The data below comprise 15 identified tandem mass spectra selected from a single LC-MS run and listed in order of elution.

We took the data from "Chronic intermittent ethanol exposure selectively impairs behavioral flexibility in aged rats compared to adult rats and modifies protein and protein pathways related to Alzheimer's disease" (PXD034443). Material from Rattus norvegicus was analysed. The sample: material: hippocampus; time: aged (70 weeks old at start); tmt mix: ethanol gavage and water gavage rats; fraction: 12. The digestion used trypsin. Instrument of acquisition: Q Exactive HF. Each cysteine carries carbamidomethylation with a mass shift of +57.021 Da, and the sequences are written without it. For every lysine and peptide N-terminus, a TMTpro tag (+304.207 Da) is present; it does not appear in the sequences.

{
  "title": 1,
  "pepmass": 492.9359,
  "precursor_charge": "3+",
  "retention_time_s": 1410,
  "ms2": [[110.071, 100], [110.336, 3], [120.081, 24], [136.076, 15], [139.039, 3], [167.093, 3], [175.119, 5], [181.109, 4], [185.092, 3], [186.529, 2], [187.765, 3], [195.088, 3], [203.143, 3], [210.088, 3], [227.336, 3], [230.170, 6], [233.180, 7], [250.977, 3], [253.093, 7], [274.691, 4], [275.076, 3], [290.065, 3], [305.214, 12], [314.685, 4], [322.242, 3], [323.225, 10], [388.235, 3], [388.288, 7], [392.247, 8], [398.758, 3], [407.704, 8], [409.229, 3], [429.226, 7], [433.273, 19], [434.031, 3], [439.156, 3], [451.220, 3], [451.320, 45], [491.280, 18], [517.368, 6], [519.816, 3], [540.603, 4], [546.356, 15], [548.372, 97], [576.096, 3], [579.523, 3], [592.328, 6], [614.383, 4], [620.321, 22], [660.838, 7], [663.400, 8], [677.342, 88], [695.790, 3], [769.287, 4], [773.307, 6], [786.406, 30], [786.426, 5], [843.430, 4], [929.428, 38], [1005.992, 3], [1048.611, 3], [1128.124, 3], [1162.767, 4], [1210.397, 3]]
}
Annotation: 110.07 [immonium H], 548.37 [y2], 677.34 [b4], 451.32 [y1], 929.43 [b6], 620.32 [b3], 491.28 [b2], 305.21 [cleaved tag], 663.40 [y3], 407.70 [b5^2+], 253.09 [internal HD], 592.33 [a3], 274.69 [y2^2+], 439.16 [internal EGHD], 167.09 [internal GH-28], 195.09 [internal GH]
Candidate: GEEGHDPK (99%)
Mods: only the fixed ones
Precursor error: -0.5 ppm
Protein: Heterogeneous nuclear ribonucleoprotein A3 (Hnrnpa3, Q6URK4)

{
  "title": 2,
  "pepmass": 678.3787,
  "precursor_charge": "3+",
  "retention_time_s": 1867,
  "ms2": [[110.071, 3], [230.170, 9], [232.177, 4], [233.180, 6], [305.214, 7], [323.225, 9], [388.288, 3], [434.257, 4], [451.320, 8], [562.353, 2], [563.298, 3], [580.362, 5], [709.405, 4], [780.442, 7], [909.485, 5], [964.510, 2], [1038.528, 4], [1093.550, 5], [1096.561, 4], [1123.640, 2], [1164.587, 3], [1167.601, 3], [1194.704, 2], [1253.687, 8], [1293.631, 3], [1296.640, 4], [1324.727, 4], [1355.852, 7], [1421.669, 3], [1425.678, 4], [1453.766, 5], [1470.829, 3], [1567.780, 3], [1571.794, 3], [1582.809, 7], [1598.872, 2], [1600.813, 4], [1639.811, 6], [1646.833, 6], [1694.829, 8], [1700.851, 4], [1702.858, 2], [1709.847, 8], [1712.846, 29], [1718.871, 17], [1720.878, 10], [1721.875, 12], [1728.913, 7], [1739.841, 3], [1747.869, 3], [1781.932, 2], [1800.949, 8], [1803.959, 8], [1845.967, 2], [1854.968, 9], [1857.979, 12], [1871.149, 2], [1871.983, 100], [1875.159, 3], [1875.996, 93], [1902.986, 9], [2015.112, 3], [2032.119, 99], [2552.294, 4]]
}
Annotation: 1253.69 [b5], 451.32 [y1], 780.44 [y4], 1582.81 [b8], 305.21 [cleaved tag], 1453.77 [b7], 909.49 [y5], 580.36 [y2], 709.41 [y3], 434.26 [b1], 1038.53 [y6], 1324.73 [b6], 1470.83 [y7], 563.30 [b2], 562.35 [y2-18]
Candidate: EEKEEAEEK (90%)
Mods: only the fixed ones
Precursor error: -0.2 ppm
Protein: Neurofilament medium polypeptide (Nefm, P12839)

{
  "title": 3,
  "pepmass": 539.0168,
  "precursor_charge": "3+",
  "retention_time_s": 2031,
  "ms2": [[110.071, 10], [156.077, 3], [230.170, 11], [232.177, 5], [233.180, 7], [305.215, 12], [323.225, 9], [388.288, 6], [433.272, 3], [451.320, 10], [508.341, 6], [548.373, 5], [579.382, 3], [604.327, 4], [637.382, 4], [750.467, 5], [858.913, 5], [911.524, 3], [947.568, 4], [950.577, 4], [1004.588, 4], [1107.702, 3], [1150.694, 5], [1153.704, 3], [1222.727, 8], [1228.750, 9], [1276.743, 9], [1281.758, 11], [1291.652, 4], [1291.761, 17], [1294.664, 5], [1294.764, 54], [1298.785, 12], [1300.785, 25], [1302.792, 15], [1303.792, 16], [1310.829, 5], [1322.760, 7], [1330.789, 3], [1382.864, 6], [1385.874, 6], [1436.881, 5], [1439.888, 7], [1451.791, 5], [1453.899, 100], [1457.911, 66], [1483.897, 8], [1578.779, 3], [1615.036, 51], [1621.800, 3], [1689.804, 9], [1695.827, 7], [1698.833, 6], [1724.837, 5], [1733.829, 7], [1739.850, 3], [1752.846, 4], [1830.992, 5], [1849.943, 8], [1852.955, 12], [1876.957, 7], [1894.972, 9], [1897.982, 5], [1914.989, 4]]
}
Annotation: 1615.04 [prec], 305.22 [cleaved tag], 451.32 [y1], 750.47 [y4], 637.38 [y3], 433.27 [b2]
Candidate: GAKIDAK (90%)
Mods: only the fixed ones
Precursor error: -0.0 ppm

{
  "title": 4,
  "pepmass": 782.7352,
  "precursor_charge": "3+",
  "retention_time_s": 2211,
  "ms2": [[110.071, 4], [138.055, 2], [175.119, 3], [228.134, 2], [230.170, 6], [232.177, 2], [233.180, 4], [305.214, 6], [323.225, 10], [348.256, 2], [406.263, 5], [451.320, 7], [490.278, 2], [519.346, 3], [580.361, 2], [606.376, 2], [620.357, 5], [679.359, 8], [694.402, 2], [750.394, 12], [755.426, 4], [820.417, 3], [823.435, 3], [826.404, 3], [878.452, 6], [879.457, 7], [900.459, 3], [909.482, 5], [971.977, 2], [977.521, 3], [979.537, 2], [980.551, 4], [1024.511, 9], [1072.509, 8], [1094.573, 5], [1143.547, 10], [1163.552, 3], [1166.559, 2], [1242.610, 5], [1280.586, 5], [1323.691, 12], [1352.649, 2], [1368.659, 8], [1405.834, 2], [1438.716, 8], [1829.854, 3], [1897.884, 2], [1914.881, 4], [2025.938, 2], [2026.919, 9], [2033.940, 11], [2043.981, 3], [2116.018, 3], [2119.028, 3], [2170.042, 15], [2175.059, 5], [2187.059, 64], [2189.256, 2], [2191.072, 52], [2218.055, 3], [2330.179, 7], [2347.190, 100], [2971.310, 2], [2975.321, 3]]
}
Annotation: 1024.51 [b7], 451.32 [y1], 305.21 [cleaved tag], 406.26 [b1], 909.48 [b6], 1094.57 [y6], 519.35 [b2], 606.38 [b3], 490.28 [y5^2+], 979.54 [y5], 694.40 [y3], 580.36 [y2]
Candidate: TLSTSDDVEDRENEK (90%)
Mods: only the fixed ones
Precursor error: -0.3 ppm
Protein: Exocyst complex component 4 (Exoc4, Q62824)

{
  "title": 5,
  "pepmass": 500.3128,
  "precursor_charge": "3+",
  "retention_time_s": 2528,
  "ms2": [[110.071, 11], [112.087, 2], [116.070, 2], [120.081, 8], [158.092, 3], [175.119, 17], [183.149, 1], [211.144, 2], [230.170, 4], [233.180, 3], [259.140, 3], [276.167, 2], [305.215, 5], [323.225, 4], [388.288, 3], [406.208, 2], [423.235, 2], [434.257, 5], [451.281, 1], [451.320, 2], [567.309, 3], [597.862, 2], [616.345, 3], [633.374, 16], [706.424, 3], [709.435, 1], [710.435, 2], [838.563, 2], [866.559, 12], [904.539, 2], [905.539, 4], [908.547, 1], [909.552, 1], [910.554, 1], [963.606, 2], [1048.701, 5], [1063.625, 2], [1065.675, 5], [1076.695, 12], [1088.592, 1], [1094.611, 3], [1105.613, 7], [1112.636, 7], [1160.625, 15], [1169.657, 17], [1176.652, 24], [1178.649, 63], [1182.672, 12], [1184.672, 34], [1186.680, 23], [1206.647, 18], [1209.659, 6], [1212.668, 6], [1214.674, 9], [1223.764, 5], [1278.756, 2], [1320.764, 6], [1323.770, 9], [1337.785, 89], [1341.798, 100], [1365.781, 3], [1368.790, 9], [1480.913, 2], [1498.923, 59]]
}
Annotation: 1498.92 [prec], 175.12 [y1], 633.37 [y5], 1076.70 [b4], 866.56 [b2], 120.08 [immonium F], 1048.70 [a4], 1223.76 [b5], 1065.68 [y6], 305.22 [cleaved tag], 434.26 [b1], 158.09 [y1-17], 616.35 [y5-17], 259.14 [y2-17], 112.09 [immonium R-17], 963.61 [b3], 838.56 [a2], 406.21 [y3-17], 423.24 [y3], 276.17 [y2]
Candidate: EKPLFTR (90%)
Mods: only the fixed ones
Precursor error: +0.1 ppm
Protein: Membrane-associated guanylate kinase, WW and PDZ domain-containing protein 2 (Magi2, O88382)

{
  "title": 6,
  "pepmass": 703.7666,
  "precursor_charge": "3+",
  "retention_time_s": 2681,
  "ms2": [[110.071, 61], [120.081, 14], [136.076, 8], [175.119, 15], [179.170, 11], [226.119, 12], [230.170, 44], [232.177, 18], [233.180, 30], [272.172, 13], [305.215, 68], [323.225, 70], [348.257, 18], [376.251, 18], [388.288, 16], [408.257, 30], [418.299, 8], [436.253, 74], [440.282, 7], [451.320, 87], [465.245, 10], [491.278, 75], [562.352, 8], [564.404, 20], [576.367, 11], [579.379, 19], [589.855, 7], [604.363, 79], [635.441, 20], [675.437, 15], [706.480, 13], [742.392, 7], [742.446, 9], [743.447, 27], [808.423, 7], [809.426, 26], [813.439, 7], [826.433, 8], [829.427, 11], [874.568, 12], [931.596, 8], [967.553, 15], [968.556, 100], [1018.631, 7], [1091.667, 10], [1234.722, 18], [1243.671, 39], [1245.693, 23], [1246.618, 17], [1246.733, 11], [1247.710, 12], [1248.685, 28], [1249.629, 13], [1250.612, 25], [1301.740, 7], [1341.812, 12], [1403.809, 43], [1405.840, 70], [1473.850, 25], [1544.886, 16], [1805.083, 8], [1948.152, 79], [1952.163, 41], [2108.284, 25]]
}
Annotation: 451.32 [y1], 305.22 [cleaved tag], 1403.81 [b9], 635.44 [y3], 564.40 [y2], 376.25 [b1], 348.26 [a1], 706.48 [y4], 874.57 [y6], 1091.67 [b5], 931.60 [y7], 1301.74 [y11], 589.86 [b6^2+]
Candidate: AKGPESGPAAALK (99%)
Mods: only the fixed ones
Precursor error: +0.2 ppm

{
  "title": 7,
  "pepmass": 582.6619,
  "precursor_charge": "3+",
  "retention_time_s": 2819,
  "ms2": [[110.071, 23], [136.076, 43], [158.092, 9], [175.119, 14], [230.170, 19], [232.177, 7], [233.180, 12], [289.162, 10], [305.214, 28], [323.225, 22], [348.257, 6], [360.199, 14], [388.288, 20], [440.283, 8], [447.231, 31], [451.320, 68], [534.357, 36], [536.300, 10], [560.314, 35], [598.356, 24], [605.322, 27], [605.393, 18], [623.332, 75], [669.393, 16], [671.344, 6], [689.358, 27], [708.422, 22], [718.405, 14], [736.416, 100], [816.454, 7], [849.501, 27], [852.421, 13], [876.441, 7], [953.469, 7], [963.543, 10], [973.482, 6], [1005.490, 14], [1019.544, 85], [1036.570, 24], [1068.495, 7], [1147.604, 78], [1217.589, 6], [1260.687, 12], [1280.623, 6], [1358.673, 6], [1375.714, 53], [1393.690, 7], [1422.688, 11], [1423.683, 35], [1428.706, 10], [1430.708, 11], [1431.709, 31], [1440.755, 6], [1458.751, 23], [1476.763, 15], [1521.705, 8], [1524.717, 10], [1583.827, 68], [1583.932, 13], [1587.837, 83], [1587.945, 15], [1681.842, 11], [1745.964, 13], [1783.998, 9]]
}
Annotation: 736.42 [b5], 623.33 [b4], 451.32 [y1], 534.36 [y2-64], 305.21 [cleaved tag], 605.32 [b4-18], 849.50 [b6], 598.36 [y2], 708.42 [a5], 605.39 [y3-64], 669.39 [y3], 718.41 [b5-18], 1745.96 [prec], 963.54 [b7], 536.30 [b3]
Candidate: SSGSLLNNAM[+15.9949]K (99%)
Mods: oxidation on M10
Precursor error: +0.0 ppm

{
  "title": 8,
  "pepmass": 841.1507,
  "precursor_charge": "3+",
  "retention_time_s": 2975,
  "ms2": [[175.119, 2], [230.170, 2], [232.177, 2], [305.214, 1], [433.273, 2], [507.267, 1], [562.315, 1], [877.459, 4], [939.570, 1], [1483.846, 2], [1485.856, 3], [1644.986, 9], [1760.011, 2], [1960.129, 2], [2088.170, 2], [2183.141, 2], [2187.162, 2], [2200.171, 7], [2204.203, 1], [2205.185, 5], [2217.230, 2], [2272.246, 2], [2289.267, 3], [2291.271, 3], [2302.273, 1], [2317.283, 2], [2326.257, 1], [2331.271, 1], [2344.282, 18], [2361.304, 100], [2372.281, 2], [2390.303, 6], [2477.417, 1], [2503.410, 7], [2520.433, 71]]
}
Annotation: 1644.99 [y8], 877.46 [b5], 1960.13 [y11], 1760.01 [y9], 433.27 [b1], 175.12 [y1], 305.21 [cleaved tag], 939.57 [y5], 562.32 [b2], 507.27 [y4]
Candidate: QETVDCLKKFNAR (90%)
Mods: only the fixed ones
Precursor error: -0.1 ppm

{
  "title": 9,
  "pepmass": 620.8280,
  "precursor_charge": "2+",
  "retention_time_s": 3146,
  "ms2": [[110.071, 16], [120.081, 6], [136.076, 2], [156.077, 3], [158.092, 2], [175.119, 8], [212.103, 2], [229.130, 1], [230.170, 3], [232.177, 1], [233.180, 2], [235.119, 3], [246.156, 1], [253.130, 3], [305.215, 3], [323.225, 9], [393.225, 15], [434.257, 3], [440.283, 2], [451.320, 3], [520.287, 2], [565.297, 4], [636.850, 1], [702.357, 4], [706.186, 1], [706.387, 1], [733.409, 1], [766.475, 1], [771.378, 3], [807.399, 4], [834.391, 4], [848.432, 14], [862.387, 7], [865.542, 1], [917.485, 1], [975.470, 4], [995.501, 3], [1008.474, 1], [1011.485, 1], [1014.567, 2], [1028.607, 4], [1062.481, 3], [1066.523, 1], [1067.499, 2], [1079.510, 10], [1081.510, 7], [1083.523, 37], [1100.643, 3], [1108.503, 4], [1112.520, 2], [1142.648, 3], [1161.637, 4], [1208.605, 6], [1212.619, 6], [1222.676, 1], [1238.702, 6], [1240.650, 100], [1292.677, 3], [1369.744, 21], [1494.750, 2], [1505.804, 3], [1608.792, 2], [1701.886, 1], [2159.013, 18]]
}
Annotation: 1240.65 [prec], 393.23 [y3], 848.43 [b5], 175.12 [y1], 120.08 [immonium F], 807.40 [y7], 434.26 [b1], 995.50 [b6], 305.22 [cleaved tag], 158.09 [y1-17], 246.16 [y2], 229.13 [y2-17], 733.41 [b4]
Candidate: EADLDFAR (99%)
Mods: only the fixed ones
Precursor error: -0.5 ppm
Protein: Exocyst complex component 4 (Exoc4, Q62824)

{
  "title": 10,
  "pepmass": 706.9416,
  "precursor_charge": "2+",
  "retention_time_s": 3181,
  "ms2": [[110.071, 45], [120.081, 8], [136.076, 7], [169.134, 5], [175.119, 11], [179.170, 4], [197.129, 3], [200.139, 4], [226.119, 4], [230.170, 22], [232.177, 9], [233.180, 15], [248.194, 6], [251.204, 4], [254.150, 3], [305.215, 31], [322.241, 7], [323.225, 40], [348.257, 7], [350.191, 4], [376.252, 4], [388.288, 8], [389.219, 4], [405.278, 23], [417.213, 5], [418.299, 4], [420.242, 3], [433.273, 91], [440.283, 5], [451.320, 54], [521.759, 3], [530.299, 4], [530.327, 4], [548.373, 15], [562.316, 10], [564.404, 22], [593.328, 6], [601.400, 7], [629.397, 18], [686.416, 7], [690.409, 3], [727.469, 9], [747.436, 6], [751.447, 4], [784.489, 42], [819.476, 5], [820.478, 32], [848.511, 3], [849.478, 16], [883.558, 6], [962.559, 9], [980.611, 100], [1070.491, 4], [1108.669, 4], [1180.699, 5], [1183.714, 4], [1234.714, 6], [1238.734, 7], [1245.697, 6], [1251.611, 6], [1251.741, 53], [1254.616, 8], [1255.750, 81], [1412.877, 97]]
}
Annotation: 980.61 [y6], 1412.88 [prec], 433.27 [b1], 451.32 [y1], 784.49 [y4], 305.22 [cleaved tag], 405.28 [a1], 564.40 [y2], 629.40 [b3], 849.48 [b5], 727.47 [y3], 962.56 [b6], 686.42 [b4], 601.40 [a3], 136.08 [immonium Y], 883.56 [y5], 417.21 [internal PVGY], 530.33 [b2], 530.30 [internal PVGYL], 254.15 [internal PVG]
Candidate: QPVGYLK (99%)
Mods: only the fixed ones
Precursor error: +0.2 ppm
Protein: General transcription factor IIF subunit 2 (Gtf2f2, Q01750)

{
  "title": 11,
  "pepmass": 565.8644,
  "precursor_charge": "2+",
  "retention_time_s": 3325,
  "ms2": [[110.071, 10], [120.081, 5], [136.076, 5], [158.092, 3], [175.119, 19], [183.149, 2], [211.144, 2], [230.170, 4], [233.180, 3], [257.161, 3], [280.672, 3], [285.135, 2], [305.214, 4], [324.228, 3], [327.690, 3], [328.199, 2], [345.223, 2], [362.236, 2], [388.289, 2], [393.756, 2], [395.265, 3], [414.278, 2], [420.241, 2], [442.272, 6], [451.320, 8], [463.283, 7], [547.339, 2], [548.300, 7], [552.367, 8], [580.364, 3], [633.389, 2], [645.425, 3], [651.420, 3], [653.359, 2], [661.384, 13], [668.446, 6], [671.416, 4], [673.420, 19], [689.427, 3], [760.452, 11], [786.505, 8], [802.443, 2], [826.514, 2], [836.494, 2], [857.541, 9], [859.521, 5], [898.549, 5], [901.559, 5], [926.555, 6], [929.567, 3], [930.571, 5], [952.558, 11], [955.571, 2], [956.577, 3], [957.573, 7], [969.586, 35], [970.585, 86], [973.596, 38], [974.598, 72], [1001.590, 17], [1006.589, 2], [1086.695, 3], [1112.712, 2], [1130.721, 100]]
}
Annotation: 1130.72 [prec], 673.42 [b4], 175.12 [y1], 857.54 [b6], 786.51 [b5], 463.28 [b2], 668.45 [y6], 305.21 [cleaved tag], 257.16 [y2-17], 158.09 [y1-17], 651.42 [y6-17], 645.43 [a4], 328.20 [y3-17], 362.24 [b1], 345.22 [y3]
Candidate: GTPLLAVR (90%)
Mods: only the fixed ones
Precursor error: -0.1 ppm

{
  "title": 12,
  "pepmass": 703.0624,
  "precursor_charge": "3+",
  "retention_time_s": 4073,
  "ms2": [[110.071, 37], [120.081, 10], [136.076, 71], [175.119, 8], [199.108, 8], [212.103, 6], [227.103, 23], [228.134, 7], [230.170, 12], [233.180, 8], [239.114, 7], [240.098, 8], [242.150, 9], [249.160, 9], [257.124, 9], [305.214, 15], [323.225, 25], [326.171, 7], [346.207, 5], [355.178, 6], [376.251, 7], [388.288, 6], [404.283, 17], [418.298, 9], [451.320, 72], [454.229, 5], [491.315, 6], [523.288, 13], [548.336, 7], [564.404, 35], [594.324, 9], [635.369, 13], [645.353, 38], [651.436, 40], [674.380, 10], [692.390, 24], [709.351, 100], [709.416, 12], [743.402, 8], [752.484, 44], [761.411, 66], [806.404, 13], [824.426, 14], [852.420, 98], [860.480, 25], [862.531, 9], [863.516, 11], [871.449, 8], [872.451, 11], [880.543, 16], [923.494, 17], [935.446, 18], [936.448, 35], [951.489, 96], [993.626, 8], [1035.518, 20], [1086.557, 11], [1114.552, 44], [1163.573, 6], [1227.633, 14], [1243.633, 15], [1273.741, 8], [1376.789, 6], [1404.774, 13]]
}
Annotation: 852.42 [b6], 951.49 [b7], 451.32 [y1], 136.08 [immonium Y], 1114.55 [b8], 752.48 [y4], 651.44 [y3], 564.40 [y2], 692.39 [b5], 404.28 [b1], 923.49 [a7], 880.54 [y5], 305.21 [cleaved tag], 824.43 [a6], 1227.63 [b9], 635.37 [b4], 1086.56 [a8], 863.52 [y5-17], 674.38 [b5-18], 242.15 [internal LQ], 862.53 [y5-18], 993.63 [y6], 548.34 [b3], 491.32 [b2]
Candidate: VSGSGCVYLQTSLK (99%)
Mods: only the fixed ones
Precursor error: +0.6 ppm

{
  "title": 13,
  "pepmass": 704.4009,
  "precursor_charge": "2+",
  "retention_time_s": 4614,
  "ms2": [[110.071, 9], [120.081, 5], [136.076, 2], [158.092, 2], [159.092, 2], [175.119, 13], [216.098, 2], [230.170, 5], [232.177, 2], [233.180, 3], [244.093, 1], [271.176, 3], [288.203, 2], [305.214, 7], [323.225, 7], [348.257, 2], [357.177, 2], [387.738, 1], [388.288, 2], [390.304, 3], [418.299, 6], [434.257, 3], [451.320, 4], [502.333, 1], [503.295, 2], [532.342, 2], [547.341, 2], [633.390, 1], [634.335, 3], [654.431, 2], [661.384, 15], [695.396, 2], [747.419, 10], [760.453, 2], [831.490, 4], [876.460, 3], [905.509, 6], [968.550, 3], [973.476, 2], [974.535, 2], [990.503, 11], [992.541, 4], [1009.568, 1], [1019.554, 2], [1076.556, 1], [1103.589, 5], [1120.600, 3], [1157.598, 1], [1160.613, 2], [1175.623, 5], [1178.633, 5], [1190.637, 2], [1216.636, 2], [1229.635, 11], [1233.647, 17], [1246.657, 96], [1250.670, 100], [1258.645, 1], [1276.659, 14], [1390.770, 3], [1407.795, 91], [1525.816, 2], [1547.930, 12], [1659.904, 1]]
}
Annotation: 1407.80 [prec], 661.38 [b3], 175.12 [y1], 990.50 [y8], 747.42 [y6], 305.21 [cleaved tag], 418.30 [b1], 905.51 [b5], 992.54 [b6], 1120.60 [b7], 876.46 [y7], 390.30 [a1], 271.18 [y2-17], 634.34 [y5], 532.34 [b2], 158.09 [y1-17], 973.48 [y8-17], 503.30 [y4], 288.20 [y2], 695.40 [prec-18^2+], 974.54 [b6-18], 633.39 [a3]
Candidate: LNELMSQIR (99%)
Mods: only the fixed ones
Precursor error: -0.3 ppm
Protein: Nuclear pore complex protein Nup54 (Nup54, P70582)

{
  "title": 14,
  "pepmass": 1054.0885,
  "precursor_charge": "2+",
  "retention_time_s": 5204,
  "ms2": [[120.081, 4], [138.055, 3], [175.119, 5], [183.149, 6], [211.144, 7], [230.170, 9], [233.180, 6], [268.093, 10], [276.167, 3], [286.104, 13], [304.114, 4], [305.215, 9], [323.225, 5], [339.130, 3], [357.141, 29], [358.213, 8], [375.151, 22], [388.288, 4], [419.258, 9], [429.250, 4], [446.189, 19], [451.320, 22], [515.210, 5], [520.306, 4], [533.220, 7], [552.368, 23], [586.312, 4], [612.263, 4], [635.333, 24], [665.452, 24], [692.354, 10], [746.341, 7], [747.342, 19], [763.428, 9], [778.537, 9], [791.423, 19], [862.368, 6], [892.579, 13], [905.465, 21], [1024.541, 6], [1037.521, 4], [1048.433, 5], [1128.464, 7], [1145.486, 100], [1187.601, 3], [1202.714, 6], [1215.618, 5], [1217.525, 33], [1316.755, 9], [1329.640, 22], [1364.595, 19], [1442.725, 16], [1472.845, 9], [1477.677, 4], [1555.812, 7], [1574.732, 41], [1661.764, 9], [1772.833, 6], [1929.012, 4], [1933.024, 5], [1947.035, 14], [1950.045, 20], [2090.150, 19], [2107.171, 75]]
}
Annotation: 2107.17 [prec], 665.45 [y3], 635.33 [b3], 552.37 [y2], 1329.64 [b9], 451.32 [y1], 905.47 [b6], 791.42 [b5], 1442.73 [b10], 892.58 [y5], 692.35 [b4], 419.26 [b1], 763.43 [a5], 1472.85 [y10], 1316.76 [y8], 305.22 [cleaved tag], 778.54 [y4], 1555.81 [b11], 1202.71 [y7], 120.08 [immonium F], 520.31 [b2]
Candidate: NTDGVNFYNILTK (99%)
Mods: only the fixed ones
Precursor error: +0.9 ppm
Protein: Retinoid-inducible serine carboxypeptidase (Scpep1, Q920A6)

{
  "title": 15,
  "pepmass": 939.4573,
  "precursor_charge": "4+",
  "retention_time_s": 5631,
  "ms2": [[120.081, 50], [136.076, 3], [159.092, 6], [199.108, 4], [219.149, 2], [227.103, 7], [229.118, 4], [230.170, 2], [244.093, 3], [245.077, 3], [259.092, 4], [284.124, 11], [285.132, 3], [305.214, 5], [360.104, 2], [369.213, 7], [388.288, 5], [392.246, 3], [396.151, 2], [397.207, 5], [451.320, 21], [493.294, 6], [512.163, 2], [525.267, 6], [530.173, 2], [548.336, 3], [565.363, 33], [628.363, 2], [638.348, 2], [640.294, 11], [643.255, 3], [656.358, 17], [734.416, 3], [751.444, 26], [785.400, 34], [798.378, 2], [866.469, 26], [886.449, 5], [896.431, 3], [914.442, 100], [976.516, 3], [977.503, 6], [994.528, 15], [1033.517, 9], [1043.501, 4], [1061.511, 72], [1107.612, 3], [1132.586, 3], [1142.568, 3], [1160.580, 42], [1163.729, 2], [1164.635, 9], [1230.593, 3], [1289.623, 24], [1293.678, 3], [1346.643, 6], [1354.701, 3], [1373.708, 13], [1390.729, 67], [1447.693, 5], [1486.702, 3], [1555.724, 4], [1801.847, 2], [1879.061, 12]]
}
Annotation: 914.44 [b5], 1061.51 [b6], 1390.73 [y9], 120.08 [immonium F], 1160.58 [b7], 785.40 [b4], 565.36 [y2], 751.44 [y3], 866.47 [y4], 1289.62 [b8], 451.32 [y1], 656.36 [b3], 994.53 [y5], 1373.71 [y9-17], 640.29 [internal PEGLQD], 284.12 [internal PEG], 1164.64 [y7], 1033.52 [a6], 227.10 [internal PE], 493.29 [b2], 977.50 [y5-17], 159.09 [immonium W], 525.27 [internal PEGLQ], 1346.64 [b9], 397.21 [internal LPEG], 305.21 [cleaved tag], 886.45 [a5], 1447.69 [b10], 229.12 [internal VE], 1043.50 [b6-18], 199.11 [internal PE-28], 259.09 [internal EE], 734.42 [y3-17], 245.08 [internal DE], 1132.59 [a7], 136.08 [immonium Y], 392.25 [b1], 976.52 [y5-18], 1107.61 [y6], 896.43 [b5-18], 1486.70 [b11-18], 1293.68 [y8], 548.34 [y2-17], 1142.57 [b7-18], 244.09 [internal QD], 360.10 [internal DED], 1801.85 [b14-18], 638.35 [b3-18], 628.36 [a3]
Candidate: STYEEFVEGTGSLDEDTSLPEGLQDWNK (99%)
Mods: only the fixed ones
Precursor error: -0.8 ppm
Protein: AFG3 like matrix AAA peptidase subunit 2 (Afg3l2, F1LN92)